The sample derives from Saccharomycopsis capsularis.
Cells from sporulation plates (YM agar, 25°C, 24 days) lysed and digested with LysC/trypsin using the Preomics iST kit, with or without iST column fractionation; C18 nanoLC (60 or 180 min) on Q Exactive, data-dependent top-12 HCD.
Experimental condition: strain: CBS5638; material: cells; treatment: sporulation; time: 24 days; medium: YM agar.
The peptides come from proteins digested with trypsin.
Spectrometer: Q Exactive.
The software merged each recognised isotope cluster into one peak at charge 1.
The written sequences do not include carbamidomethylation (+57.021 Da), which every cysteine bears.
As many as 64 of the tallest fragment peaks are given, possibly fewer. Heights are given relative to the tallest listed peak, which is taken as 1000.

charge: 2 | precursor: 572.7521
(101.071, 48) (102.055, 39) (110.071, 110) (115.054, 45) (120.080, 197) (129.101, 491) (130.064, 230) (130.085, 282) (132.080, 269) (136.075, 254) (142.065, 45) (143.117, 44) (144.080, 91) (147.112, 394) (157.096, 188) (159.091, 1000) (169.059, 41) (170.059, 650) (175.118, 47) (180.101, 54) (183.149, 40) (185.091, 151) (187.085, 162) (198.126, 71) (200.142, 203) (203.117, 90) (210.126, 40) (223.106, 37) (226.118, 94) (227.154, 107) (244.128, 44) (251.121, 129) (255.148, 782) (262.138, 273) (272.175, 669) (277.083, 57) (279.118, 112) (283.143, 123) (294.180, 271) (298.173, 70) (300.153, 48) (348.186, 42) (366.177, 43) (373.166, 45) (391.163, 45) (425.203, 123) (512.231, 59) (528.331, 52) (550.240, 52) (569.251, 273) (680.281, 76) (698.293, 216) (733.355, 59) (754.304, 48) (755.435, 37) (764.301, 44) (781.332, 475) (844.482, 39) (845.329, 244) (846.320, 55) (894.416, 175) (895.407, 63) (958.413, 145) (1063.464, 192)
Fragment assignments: immonium E (102.055); y1-H2O (129.101); y1-NH3 (130.085); immonium Y (136.075); y1 (147.112); immonium W (159.091); y2-H2O (244.128); y2 (262.138); a2 (272.175); y3 (425.203); y4 (512.231); y5 (569.251); y6-H2O (680.281); y6 (698.293); y7-CH4SO (781.332); y7 (845.329); y8-CH4SO (894.416); y8 (958.413)
First choice: WLM[+15.9949]EGSYDK - very strong
Modified residues: oxidation on M3; Mass error: -0.9 ppm; Cleavages seen: 8 of 8; Protein: Proteasome regulatory particle lid subunit (DASC09_059780, A0AAV5QVT5); Precursor neutral mass: 1143.490 Da; Stretches of unproven order: none